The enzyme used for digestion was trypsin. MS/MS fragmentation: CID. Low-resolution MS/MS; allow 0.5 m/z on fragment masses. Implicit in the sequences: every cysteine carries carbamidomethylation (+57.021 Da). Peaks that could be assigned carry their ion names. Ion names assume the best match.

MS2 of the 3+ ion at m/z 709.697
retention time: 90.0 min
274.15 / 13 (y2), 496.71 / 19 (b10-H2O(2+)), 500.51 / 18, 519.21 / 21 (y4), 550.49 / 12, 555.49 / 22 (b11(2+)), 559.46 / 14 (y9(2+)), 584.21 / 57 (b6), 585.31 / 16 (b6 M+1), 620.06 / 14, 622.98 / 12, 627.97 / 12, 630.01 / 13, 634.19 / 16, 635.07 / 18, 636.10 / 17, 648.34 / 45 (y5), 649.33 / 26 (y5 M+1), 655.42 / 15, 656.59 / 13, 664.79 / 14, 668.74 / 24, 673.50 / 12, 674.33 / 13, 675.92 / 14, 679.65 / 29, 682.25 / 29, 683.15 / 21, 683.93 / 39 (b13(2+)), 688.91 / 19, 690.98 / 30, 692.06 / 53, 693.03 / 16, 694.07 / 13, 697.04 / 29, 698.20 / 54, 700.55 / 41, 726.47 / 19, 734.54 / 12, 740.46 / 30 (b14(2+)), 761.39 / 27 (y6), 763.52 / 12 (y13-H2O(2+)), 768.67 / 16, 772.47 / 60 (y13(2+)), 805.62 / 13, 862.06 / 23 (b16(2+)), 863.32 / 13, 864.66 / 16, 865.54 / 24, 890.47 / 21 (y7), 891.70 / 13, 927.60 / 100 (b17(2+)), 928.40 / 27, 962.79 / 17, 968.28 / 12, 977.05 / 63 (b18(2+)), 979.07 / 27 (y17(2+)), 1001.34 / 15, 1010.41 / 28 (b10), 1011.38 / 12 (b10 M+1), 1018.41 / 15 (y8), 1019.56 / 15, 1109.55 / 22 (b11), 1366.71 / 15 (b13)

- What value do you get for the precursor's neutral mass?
  Multiplying (m/z − 1.00728) by 3 gives a neutral mass of 2126.069 Da.

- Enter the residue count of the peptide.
  19 residues.

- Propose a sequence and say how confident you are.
  VAVEGQPESIVQEIENMVR
Match probability: 99%

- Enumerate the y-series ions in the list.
  y2, y4, y5, y6, y7, y8, y9, y13 and y17.

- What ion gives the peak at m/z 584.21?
  The peak at m/z 584.21 is b6: the first 6 residues (VAVEGQ), charge 1+.

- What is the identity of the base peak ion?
  m/z: 927.60 | Ion: b17(2+) | Description: the first 17 residues (VAVEGQPESIVQEIENM), charge 2+